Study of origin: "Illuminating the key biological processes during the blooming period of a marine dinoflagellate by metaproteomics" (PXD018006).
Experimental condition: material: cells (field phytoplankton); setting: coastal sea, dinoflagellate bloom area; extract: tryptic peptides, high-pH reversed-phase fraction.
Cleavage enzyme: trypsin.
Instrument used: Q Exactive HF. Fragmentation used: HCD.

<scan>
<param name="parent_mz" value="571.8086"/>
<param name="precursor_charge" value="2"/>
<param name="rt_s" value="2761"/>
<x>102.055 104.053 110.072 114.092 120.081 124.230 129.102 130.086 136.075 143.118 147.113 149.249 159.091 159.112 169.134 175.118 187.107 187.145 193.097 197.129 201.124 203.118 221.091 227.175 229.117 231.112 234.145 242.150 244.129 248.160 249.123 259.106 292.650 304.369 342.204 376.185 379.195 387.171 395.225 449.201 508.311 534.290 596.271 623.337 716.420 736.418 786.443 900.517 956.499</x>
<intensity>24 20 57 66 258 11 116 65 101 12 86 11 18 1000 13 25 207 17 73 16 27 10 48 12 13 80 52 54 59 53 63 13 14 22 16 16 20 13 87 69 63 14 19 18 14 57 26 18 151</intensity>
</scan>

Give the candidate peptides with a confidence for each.
SVGYLDIFTK
Assignment confidence: 99%
Competing matches: none in contention

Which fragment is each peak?
147.113 y1; 248.160 y2; 395.225 y3; 508.311 y4; 623.337 y5; 736.418 y6; 956.499 y8; 187.107 b2; 244.129 b3; 129.102 y1-H2O; 130.086 y1-NH3; 159.112 a2; 193.097 int. GY-CO; 201.124 int. LD-CO; 221.091 int. GY; 229.117 int. LD; 231.112 int. FT-H2O; 249.123 int. FT; 342.204 int. LDI; 376.185 int. DIF; 449.201 int. GYLD; 120.081 immonium F; 136.075 immonium Y

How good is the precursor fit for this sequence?
The expected m/z is 571.8082, making the error +0.6 ppm.

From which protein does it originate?
Uncharacterized protein (PCOR1329_LOCUS45112, A0ABN9U4E1, Prorocentrum cordatum), residues 428 to 437.

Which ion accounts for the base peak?
The ion a2 gives the peak at m/z 159.112; it corresponds to the first 2 residues (SV), charge 1+, minus CO.

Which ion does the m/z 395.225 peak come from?
Peak at m/z 395.225, assigned y3: the last 3 residues (FTK), charge 1+.